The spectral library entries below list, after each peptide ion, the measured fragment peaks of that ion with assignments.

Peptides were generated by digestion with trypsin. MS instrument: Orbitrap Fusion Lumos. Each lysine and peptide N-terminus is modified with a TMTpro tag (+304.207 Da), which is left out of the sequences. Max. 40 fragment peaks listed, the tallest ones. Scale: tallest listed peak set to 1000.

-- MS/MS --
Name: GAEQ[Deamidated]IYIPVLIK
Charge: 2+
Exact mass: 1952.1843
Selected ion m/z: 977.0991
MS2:
mass:197.128 rel:39 assignment:int PV, mass:226.812 rel:60, mass:226.829 rel:91, mass:230.169 rel:86, mass:232.176 rel:30, mass:305.213 rel:54 assignment:cleaved tag,
mass:310.212 rel:79 assignment:int IPV, mass:362.236 rel:57 assignment:b1, mass:388.287 rel:30, mass:405.277 rel:28 assignment:a2, mass:423.296 rel:34 assignment:int IPVL, mass:433.272 rel:83 assignment:b2,
mass:451.319 rel:412 assignment:y1, mass:562.315 rel:129 assignment:b3, mass:564.403 rel:213 assignment:y2, mass:663.362 rel:68 assignment:a4, mass:677.487 rel:251 assignment:y3, mass:691.357 rel:434 assignment:b4,
mass:714.471 rel:32, mass:718.490 rel:55, mass:776.445 rel:63 assignment:a5, mass:776.554 rel:35 assignment:y4, mass:804.441 rel:516 assignment:b5, mass:872.605 rel:35,
mass:873.607 rel:1000 assignment:y5, mass:939.509 rel:97 assignment:a6, mass:966.499 rel:38, mass:967.503 rel:916 assignment:b6, mass:986.692 rel:116 assignment:y6, mass:1052.594 rel:75 assignment:a7,
mass:1080.587 rel:778 assignment:b7, mass:1149.755 rel:96 assignment:y7, mass:1262.843 rel:37 assignment:y8, mass:1276.711 rel:67 assignment:b9, mass:1389.793 rel:39 assignment:b10, mass:1502.871 rel:34 assignment:b11,
mass:1792.053 rel:41, mass:1794.045 rel:59, mass:1796.073 rel:46, mass:1798.075 rel:123
Confidence: 99%

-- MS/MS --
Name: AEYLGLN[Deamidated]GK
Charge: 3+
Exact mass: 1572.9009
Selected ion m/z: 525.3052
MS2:
mass:136.075 rel:233 assignment:Y immonium, mass:143.118 rel:167 assignment:int LG-CO, mass:171.113 rel:134 assignment:int LG, mass:226.822 rel:1000, mass:254.674 rel:57 assignment:y2++, mass:265.665 rel:59,
mass:305.214 rel:235 assignment:cleaved tag, mass:312.188 rel:76 assignment:y3++, mass:362.234 rel:52, mass:365.182 rel:58, mass:376.251 rel:158 assignment:b1, mass:388.288 rel:132,
mass:433.273 rel:185, mass:451.320 rel:413 assignment:y1, mass:468.278 rel:89, mass:491.238 rel:115, mass:505.293 rel:585 assignment:b2, mass:508.340 rel:467 assignment:y2,
mass:532.341 rel:66, mass:569.695 rel:56, mass:602.364 rel:127, mass:605.357 rel:68 assignment:y3-H2O, mass:620.281 rel:85, mass:623.369 rel:859 assignment:y3,
mass:640.363 rel:164 assignment:a3, mass:650.348 rel:81 assignment:b3-H2O, mass:668.357 rel:956 assignment:b3, mass:721.330 rel:130, mass:736.452 rel:70 assignment:y4, mass:745.496 rel:73,
mass:753.448 rel:75 assignment:a4, mass:772.470 rel:123, mass:781.438 rel:289 assignment:b4, mass:792.365 rel:73, mass:793.473 rel:116 assignment:y5, mass:838.462 rel:774 assignment:b5,
mass:879.398 rel:218, mass:950.437 rel:110, mass:1118.844 rel:54, mass:1156.069 rel:72
Confidence: 99%

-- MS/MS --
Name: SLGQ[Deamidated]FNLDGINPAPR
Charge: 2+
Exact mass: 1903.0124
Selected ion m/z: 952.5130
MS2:
mass:226.822 rel:391, mass:230.169 rel:64, mass:255.145 rel:104 assignment:y2-NH3, mass:272.171 rel:50 assignment:y2, mass:305.213 rel:65 assignment:cleaved tag, mass:364.252 rel:36 assignment:a1,
mass:392.246 rel:172 assignment:b1, mass:423.234 rel:53 assignment:y4-NH3, mass:440.261 rel:123 assignment:y4, mass:451.318 rel:31, mass:477.333 rel:37 assignment:a2, mass:505.332 rel:81 assignment:b2,
mass:537.277 rel:46 assignment:y5-NH3, mass:554.300 rel:56 assignment:y5, mass:562.351 rel:46 assignment:b3, mass:663.397 rel:47 assignment:a4, mass:691.395 rel:132 assignment:b4, mass:724.408 rel:1000 assignment:y7,
mass:838.458 rel:93 assignment:b5, mass:839.431 rel:58 assignment:y8, mass:924.507 rel:37, mass:943.503 rel:57 assignment:parent-H2O++, mass:1065.587 rel:53 assignment:b7, mass:1066.559 rel:50 assignment:y10,
mass:1180.614 rel:186 assignment:b8, mass:1213.628 rel:112 assignment:y11, mass:1237.634 rel:59 assignment:b9, mass:1342.673 rel:27 assignment:y12, mass:1350.717 rel:30 assignment:b10, mass:1399.691 rel:133 assignment:y13,
mass:1464.761 rel:50 assignment:b11, mass:1512.776 rel:78 assignment:y14, mass:1599.802 rel:50, mass:1674.841 rel:54, mass:1730.885 rel:61, mass:1742.880 rel:196,
mass:1744.876 rel:166, mass:1746.891 rel:236, mass:1748.898 rel:724, mass:1945.469 rel:20
Confidence: 99%

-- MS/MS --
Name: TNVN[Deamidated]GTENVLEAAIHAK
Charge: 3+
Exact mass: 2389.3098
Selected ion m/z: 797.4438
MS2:
mass:226.810 rel:80, mass:226.825 rel:1000, mass:299.867 rel:62, mass:305.214 rel:70 assignment:cleaved tag, mass:330.211 rel:216 assignment:y3++, mass:347.554 rel:60,
mass:395.202 rel:326, mass:438.234 rel:69, mass:451.318 rel:335 assignment:y1, mass:502.251 rel:70, mass:502.754 rel:101, mass:520.304 rel:63 assignment:b2,
mass:522.356 rel:521 assignment:y2, mass:548.378 rel:78, mass:548.455 rel:60, mass:568.283 rel:71, mass:606.273 rel:59, mass:617.814 rel:518,
mass:619.372 rel:223 assignment:b3, mass:659.413 rel:552 assignment:y3, mass:674.850 rel:79, mass:695.368 rel:70, mass:733.425 rel:66, mass:734.405 rel:160 assignment:b4,
mass:745.434 rel:74, mass:772.499 rel:88 assignment:y4, mass:791.418 rel:80 assignment:b5, mass:837.478 rel:84, mass:839.487 rel:78, mass:892.475 rel:98 assignment:b6,
mass:900.421 rel:207, mass:914.570 rel:115 assignment:y6, mass:1021.514 rel:107 assignment:b7, mass:1135.561 rel:167 assignment:b8, mass:1200.584 rel:96, mass:1234.615 rel:120 assignment:b9,
mass:1235.635 rel:112, mass:1433.651 rel:185, mass:1437.656 rel:235, mass:1439.667 rel:229
Confidence: 98%

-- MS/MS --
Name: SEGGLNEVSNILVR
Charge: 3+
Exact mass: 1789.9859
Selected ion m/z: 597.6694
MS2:
mass:110.071 rel:379, mass:175.119 rel:172 assignment:y1, mass:225.098 rel:73, mass:226.822 rel:1000, mass:230.170 rel:79, mass:245.076 rel:84,
mass:366.177 rel:75, mass:387.273 rel:88 assignment:y3, mass:451.318 rel:170, mass:477.001 rel:74, mass:477.300 rel:193, mass:478.297 rel:74,
mass:521.285 rel:86 assignment:b2, mass:548.275 rel:76, mass:578.308 rel:100 assignment:b3, mass:590.383 rel:319, mass:593.340 rel:82, mass:607.284 rel:229,
mass:634.356 rel:91, mass:635.330 rel:585 assignment:b4, mass:647.366 rel:75, mass:689.380 rel:104, mass:701.429 rel:448 assignment:y6, mass:707.389 rel:130,
mass:720.421 rel:76 assignment:a5, mass:722.310 rel:334, mass:745.481 rel:90, mass:748.415 rel:206 assignment:b5, mass:800.496 rel:155 assignment:y7, mass:818.495 rel:380,
mass:820.483 rel:117, mass:835.397 rel:223, mass:836.397 rel:309, mass:862.454 rel:97 assignment:b6, mass:972.458 rel:95, mass:973.464 rel:118,
mass:991.498 rel:76 assignment:b7, mass:1043.590 rel:76 assignment:y9, mass:1087.481 rel:77, mass:1088.489 rel:120
Confidence: 99%